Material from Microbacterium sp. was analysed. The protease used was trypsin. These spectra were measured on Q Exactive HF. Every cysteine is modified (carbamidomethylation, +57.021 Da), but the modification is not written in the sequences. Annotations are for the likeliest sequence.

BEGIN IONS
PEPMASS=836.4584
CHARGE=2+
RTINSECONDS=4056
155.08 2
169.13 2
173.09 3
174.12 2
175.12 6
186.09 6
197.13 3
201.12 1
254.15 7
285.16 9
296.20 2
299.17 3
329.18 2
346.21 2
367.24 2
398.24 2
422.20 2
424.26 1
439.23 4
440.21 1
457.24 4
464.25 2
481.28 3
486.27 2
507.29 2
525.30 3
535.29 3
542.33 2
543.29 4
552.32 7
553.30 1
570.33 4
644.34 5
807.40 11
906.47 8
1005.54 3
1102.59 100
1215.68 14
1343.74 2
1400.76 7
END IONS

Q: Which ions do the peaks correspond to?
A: 155.08 b2-18; 169.13 int. PV-28; 173.09 b2; 175.12 y1; 186.09 int. GQ; 197.13 int. PV; 201.12 int. TV; 254.15 b3-18; 285.16 int. VGQ; 296.20 int. PVV; 299.17 int. GQL; 329.18 b4; 398.24 int. VGQL; 439.23 b5-18; 440.21 b5-17; 457.24 b5; 486.27 y4; 542.33 a6; 543.29 y5; 552.32 b6-18; 553.30 b6-17; 570.33 b6; 644.34 y6; 807.40 y7; 906.47 y8; 1005.54 y9; 1102.59 y10; 1215.68 y11; 1343.74 y12; 1400.76 y13

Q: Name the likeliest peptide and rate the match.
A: ATVGQLPVVYTGPVDR
P(correct): 99%